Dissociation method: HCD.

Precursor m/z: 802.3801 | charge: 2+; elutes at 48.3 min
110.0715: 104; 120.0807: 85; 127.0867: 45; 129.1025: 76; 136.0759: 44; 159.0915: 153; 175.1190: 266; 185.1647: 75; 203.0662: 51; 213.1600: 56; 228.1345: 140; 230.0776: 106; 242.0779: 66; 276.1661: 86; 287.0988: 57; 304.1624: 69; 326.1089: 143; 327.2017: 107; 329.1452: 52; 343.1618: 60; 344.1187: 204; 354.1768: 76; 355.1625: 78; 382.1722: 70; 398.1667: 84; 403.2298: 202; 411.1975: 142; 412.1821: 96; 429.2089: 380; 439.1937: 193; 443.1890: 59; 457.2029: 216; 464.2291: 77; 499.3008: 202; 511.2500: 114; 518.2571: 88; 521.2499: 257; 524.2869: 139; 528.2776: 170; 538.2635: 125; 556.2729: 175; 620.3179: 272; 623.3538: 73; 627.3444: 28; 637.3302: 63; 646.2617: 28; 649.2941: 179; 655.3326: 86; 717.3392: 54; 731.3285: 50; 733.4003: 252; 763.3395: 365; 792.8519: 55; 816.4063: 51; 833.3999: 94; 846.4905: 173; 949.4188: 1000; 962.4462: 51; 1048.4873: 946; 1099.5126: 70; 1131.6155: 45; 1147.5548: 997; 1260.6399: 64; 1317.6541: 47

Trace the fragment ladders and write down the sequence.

The neutral mass is 1602.746 Da for the 2+ precursor at m/z 802.3801.

The y series goes from the C-terminus, and its starting value is water plus a proton (19.018):
y1 175.1190: +156.1012 = R
y2 304.1624: +129.0434 = E
y3 403.2298: +99.0674 = V
y4 518.2571: +115.0273 = D
y5 649.2941: +131.0370 = M
y6 763.3395: +114.0454 = N
y7 949.4188: +186.0793 = W
y8 1048.4873: +99.0685 = V
y9 1147.5548: +99.0675 = V
y10 1260.6399: +113.0851 = L/I
y11 1317.6541: +57.0142 = G
Gap between the last y ion and the whole peptide (MH+): 286.10 = residues left unassigned

The b-ion series, read from the N-terminus, with a start of 1.007 (one proton):
b(n) 230.0776: +229.0703 = tentatively D + N, order unknown
b(n) 287.0988: +57.0212 = G
b(n) 344.1187: +57.0199 = G
b(n) 457.2029: +113.0842 = L/I
b(n) 556.2729: +99.0700 = V

These steps get as far as (229.0703 Da)GGLVVWNMDVER, leaving the gaps open. L = Leu or Ile.

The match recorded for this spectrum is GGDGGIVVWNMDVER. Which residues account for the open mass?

GGD weighs 229.070, for the gap of 229.0703.
Calculated mass 1602.746 Da; observed 1602.746 Da.

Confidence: 0.99
Matched peaks:
- 175.1190: y1
- 304.1624: y2
- 403.2298: y3
- 518.2571: y4
- 649.2941: y5
- 763.3395: y6
- 949.4188: y7
- 1048.4873: y8
- 1147.5548: y9
- 1260.6399: y10
- 1317.6541: y11
- 230.0776: b3
- 287.0988: b4
- 344.1187: b5
- 457.2029: b6
- 556.2729: b7
- 326.1089: b5-H2O
- 439.1937: b6-H2O
- 538.2635: b7-H2O
- 637.3302: b8-H2O
- 429.2089: a6
- 528.2776: a7
- 185.1647: internal-IV-CO
- 213.1600: internal-IV
- 228.1345: internal-GGI
- 327.2017: internal-GGIV
- 343.1618: internal-DGGI
- 159.0915: immonium W